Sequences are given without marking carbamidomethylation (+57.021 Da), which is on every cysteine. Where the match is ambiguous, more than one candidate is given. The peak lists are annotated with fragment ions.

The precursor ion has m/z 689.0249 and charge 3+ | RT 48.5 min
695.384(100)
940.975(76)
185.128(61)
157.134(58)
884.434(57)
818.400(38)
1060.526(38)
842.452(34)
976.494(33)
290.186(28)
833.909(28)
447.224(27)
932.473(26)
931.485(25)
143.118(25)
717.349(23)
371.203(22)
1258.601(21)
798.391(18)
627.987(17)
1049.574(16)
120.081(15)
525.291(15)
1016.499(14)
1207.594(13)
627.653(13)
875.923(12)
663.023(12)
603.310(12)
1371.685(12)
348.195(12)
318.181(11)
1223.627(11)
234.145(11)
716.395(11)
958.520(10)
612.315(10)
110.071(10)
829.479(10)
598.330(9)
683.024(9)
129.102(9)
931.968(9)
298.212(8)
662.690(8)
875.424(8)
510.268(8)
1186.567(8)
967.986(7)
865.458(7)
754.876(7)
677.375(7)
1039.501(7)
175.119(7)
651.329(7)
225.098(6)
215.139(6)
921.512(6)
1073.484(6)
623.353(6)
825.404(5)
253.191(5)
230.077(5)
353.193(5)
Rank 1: no peptide assigned

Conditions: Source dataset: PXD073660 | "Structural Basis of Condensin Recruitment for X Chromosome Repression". Organism of origin: Caenorhabditis elegans. Cleavage enzyme: trypsin. What were the spectra measured on? Orbitrap Ascend.